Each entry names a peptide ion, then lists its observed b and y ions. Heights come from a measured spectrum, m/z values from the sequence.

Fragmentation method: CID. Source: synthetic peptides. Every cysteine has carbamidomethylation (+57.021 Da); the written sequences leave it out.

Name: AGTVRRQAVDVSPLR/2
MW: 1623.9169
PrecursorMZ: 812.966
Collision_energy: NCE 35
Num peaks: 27
385.225 4 b7++
385.256 4 y3
393.229 1 y7++
472.288 5 y4
485.283 6 b5
492.777 1 y9++
527.791 42 b10++
571.356 100 y5
577.325 3 b11++
641.384 7 b6
669.368 5 b13++
686.383 4 y6
698.413 5 y12++
725.910 30 b14++
769.443 10 b7
777.447 11 y14++
785.452 2 y7
840.480 1 b8
856.489 2 y8
939.548 4 b9
984.547 7 y9
1054.575 51 b10
1140.648 3 y10
1153.644 2 b11
1240.676 1 b12
1450.812 3 b14
1496.866 1 y13

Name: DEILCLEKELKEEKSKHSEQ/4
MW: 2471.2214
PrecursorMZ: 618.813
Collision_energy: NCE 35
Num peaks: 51
210.106 1 y5+++
245.077 19 b2
250.609 1 y4++
276.119 1 y2
314.656 1 y5++
358.161 8 b3
358.172 8 y6++
363.151 1 y3
422.220 3 y7++
448.237 5 y11+++
471.245 1 b4
486.741 6 y8++
491.251 1 y12+++
500.210 5 y4
501.252 2 b8++
533.949 8 y13+++
543.940 1 b13+++
551.262 2 y9++
576.964 2 y14+++
628.305 2 y5
631.276 1 b5
658.347 4 b16+++
668.002 14 y16+++
671.852 3 y11++
686.363 1 b11++
705.697 100 y17+++
715.337 4 y6
736.373 3 y12++
750.884 8 b12++
786.405 4 y19+++
800.420 3 y13++
815.406 3 b13++
843.432 1 y7
864.942 6 y14++
873.402 1 b7
879.453 4 b14++
921.484 4 y15++
972.474 1 y8
987.017 1 b16++
1001.497 5 b8
1001.499 5 y16++
1055.546 1 b17++
1058.041 1 y17++
1099.062 1 b18++
1101.517 1 y9
1114.583 1 y18++
1130.540 2 b9
1243.624 1 b10
1342.696 1 y11
1371.719 1 b11
1629.804 1 b13

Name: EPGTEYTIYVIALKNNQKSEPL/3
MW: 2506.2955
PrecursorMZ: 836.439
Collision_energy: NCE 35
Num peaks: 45
284.124 1 b3
287.166 1 y5++
351.195 1 y6++
358.197 1 y3
385.172 1 b4
408.217 1 y7++
445.229 1 y4
465.238 1 y8++
514.214 1 b5
529.285 1 y9++
573.324 1 y5
585.828 1 y10++
621.346 2 y11++
677.278 1 b6
677.888 2 y12++
701.383 1 y6
727.422 1 y13++
778.325 1 b7
808.954 7 y14++
815.426 1 y7
865.496 7 y15++
891.409 1 b8
903.967 1 b16++
916.020 26 y16++
929.469 1 y8
997.552 100 y17++
1032.044 1 b18++
1054.473 2 b9
1057.564 1 y9
1062.073 24 y18++
1075.560 1 b19++
1112.597 1 y19++
1140.081 2 b20++
1141.107 6 y20++
1153.541 1 b10
1170.648 1 y10
1188.608 1 b21++
1189.634 1 y21++
1241.685 1 y11
1266.625 1 b11
1337.662 1 b12
1354.769 1 y12
1450.746 1 b13
1578.841 1 b14
1616.901 1 y14

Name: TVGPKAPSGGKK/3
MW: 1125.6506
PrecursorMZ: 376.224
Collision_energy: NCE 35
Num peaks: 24
147.113 1 y1
195.129 1 y4++
201.123 19 b2
242.150 1 b5++
258.145 2 b3
277.668 1 b6++
287.171 3 y6++
322.690 2 y7++
326.195 2 b7++
332.229 47 y3
355.198 1 b4
369.711 3 b8++
386.737 1 y8++
389.251 3 y4
398.222 1 b9++
426.732 2 b10++
435.264 5 y9++
463.775 100 y10++
476.283 1 y5
483.293 1 b5
513.309 3 y11++
554.330 1 b6
573.336 1 y6
644.373 1 y7

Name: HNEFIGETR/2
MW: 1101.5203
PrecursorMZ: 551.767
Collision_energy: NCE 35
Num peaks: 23
175.119 3 y1
231.619 1 y4++
252.109 37 b2
264.614 1 b4++
276.167 60 y2
288.161 1 y5++
321.156 1 b5++
381.152 11 b3
405.209 3 y3
414.188 1 b7++
426.217 1 y7++
462.231 34 y4
464.712 1 b8++
483.238 5 y8++
528.220 11 b4
575.315 26 y5
641.304 19 b5
698.326 3 b6
722.383 53 y6
827.368 56 b7
851.426 94 y7
928.416 3 b8
965.469 100 y8

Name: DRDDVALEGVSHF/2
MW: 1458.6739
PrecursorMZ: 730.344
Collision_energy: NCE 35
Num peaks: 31
272.135 3 b2
303.145 26 y2
338.158 1 y6++
387.162 11 b3
390.177 30 y3
393.193 1 b7++
430.219 2 y8++
457.714 1 b8++
486.225 6 b9++
489.246 3 y4
502.189 37 b4
535.759 3 b10++
537.267 1 y10++
546.267 46 y5
579.275 5 b11++
594.780 1 y11++
601.258 16 b5
647.805 49 b12++
672.831 100 y12++
675.310 23 y6
785.379 35 b7
788.394 15 y7
859.431 19 y8
914.421 75 b8
958.499 27 y9
971.443 23 b9
1070.511 98 b10
1073.526 10 y10
1157.543 79 b11
1188.553 5 y11
1294.602 1 b12

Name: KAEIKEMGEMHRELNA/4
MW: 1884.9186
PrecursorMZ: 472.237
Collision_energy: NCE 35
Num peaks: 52
190.792 1 b5+++
200.139 1 b2
204.098 2 y2
221.637 1 b4++
277.486 1 b7+++
285.684 1 b5++
290.813 1 y7+++
296.493 1 b8+++
301.666 1 y5++
317.182 1 y3
329.182 8 b3
339.508 1 b9+++
350.205 1 b6++
370.196 3 y6++
383.188 1 b10+++
396.515 1 y10+++
428.874 3 b11+++
435.716 32 y7++
442.266 6 b4
444.236 1 b8++
446.225 100 y4
480.908 1 b12+++
482.227 2 y12+++
500.237 6 y8++
508.758 9 b9++
523.922 3 b13+++
528.748 6 y9++
561.617 12 b14+++
562.936 5 y14+++
570.361 5 b5
574.278 2 b10++
594.268 65 y10++
599.631 47 b15+++
602.326 8 y5
642.807 1 b11++
658.790 11 y11++
699.404 1 b6
720.858 1 b12++
722.837 2 y12++
739.385 2 y6
779.379 1 y13++
785.379 1 b13++
830.444 1 b7
841.921 1 b14++
843.901 1 y14++
870.425 1 y7
887.466 1 b8
999.468 1 y8
1016.508 1 b9
1056.489 1 y9
1187.530 1 y10
1284.608 1 b11